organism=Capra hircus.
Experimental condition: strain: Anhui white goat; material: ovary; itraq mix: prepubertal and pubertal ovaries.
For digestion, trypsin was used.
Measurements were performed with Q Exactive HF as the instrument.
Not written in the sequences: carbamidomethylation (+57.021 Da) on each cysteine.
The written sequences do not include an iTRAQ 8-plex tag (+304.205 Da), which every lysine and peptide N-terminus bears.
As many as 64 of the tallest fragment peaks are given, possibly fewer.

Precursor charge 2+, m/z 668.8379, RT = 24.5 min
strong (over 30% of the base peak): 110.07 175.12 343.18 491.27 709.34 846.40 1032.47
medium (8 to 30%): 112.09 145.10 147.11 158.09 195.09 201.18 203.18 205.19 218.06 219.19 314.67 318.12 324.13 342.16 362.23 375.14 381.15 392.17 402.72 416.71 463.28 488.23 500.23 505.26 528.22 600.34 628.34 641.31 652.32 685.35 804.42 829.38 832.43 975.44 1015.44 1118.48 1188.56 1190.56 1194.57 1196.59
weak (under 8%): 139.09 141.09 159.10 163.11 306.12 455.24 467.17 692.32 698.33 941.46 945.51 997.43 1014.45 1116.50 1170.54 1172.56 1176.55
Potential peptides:
1. GEHGFIGCR (0.99)
Modified residues: only the fixed ones | Mass error: -3.6 ppm | Share of listed intensity explained: 52% | Observed mass: 1335.661 Da
Interpreted peaks: {"110.07": "Imm-H", "112.09": "Imm-R-NH3", "158.09": "y1-NH3", "175.12": "y1", "195.09": "HG internal", "218.06": "GC internal", "318.12": "y2-NH3", "342.16": "HGF internal", "343.18": "b4++", "362.23": "b1", "375.14": "y3-NH3", "392.17": "y3", "416.71": "b5++", "455.24": "HGFI internal", "463.28": "a2", "488.23": "y8++", "491.27": "b2", "505.26": "y4", "600.34": "a3", "628.34": "b3", "652.32": "y5", "685.35": "b4", "692.32": "y6-NH3", "709.34": "y6", "829.38": "y7-NH3", "832.43": "b5", "846.40": "y7", "945.51": "b6", "975.44": "y8"}